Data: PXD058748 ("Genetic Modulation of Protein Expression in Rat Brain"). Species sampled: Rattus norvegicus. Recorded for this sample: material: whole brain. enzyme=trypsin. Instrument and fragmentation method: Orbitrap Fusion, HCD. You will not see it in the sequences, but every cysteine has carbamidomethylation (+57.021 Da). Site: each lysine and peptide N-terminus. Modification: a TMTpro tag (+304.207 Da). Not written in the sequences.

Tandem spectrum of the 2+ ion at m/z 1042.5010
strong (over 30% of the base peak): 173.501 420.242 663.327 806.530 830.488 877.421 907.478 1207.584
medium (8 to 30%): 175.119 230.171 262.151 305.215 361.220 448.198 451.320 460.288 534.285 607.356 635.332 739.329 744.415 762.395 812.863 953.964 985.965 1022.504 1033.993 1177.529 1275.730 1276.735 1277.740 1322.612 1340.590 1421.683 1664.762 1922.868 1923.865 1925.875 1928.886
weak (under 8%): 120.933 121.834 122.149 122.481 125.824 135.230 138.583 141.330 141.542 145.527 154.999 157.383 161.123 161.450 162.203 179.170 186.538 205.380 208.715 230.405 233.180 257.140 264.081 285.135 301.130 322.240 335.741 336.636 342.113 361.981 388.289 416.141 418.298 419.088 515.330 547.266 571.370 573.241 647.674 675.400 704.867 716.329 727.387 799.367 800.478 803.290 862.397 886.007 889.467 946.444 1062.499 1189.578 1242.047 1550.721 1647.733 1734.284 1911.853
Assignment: DNEVDGQDYHFVVSR, probability 0.99
Chemical formula: C84[13C]7H135N23[15N]2O31
Calculated mass: 2082.9931 Da
Error: -2.7 ppm
Precursor neutral mass: 2082.987 Da
Explained peaks: 1207.584 [y10]; 907.478 [y7]; 420.242 [b1]; 877.421 [b5]; 663.327 [b3]; 175.119 [y1]; 1177.529 [b8]; 305.215 [whole tag]; 739.329 [b10++]; 762.395 [b4]; 635.332 [a3]; 607.356 [y5]; 534.285 [b2]; 460.288 [y4]; 361.220 [y3]; 1664.762 [y14]; 812.863 [b11++]; 744.415 [y6]; 1322.612 [y11]; 1022.504 [y8]; 448.198 [internal YHF]; 262.151 [y2]; 1340.590 [b9]; 1421.683 [y12]; 1033.993 [prec-NH3++]; 285.135 [internal HF]; 547.266 [internal YHFV]; 1550.721 [y13]; 889.467 [y7-H2O]; 257.140 [internal HF-CO]; 1062.499 [b7]; 862.397 [b12++]; 1647.733 [y14-NH3]; 946.444 [b14-H2O++]; 1189.578 [y10-H2O]; 301.130 [internal YH]; 416.141 [internal DGQD]; 727.387 [y6-NH3]